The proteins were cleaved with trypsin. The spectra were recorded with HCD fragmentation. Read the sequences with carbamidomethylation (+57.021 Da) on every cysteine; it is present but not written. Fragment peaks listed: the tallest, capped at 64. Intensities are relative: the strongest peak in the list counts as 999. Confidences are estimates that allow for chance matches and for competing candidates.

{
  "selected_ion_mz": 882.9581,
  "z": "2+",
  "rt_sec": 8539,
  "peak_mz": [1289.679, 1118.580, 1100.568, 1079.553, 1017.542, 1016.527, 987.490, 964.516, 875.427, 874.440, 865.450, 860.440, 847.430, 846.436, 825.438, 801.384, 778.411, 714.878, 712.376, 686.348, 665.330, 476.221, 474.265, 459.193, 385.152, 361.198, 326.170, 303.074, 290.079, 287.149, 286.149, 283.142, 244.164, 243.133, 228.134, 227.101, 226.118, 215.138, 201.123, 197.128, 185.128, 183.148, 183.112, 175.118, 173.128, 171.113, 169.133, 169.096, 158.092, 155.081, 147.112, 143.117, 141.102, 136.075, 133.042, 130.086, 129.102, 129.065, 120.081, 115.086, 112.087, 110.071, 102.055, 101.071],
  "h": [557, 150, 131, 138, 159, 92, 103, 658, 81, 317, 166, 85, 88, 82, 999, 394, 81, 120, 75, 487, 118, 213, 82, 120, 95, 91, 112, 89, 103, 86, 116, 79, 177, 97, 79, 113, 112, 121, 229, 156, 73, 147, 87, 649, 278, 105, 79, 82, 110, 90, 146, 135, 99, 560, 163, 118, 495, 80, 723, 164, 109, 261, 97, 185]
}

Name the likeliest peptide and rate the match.
N[Deamidated]GFRPLDVSLYAQQR
ID confidence: 99%

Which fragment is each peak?
- 101.071: imm Q
- 112.087: imm R-NH3
- 120.081: imm F
- 136.075: imm Y
- 158.092: y1-NH3
- 173.128: SL-CO internal
- 175.118: y1
- 183.112: SL-H2O internal
- 201.123: SL internal
- 286.149: y2-NH3
- 326.170: PLD internal
- 361.198: GFR internal
- 459.193: b4-NH3
- 476.221: b4
- 665.330: y5
- 714.878: y12-NH3++
- 778.411: y6
- 801.384: b7
- 825.438: y14++
- 865.450: y7
- 874.440: parent-NH3++
- 964.516: y8
- 987.490: b9
- 1100.568: b10
- 1289.679: y11

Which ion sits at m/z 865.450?
What appears at m/z 865.450 is y7, namely the last 7 residues (SLYAQQR), charge 1+.

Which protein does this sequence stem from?
La-related protein 4B (LARP4B, Q92615), residues 322 to 336.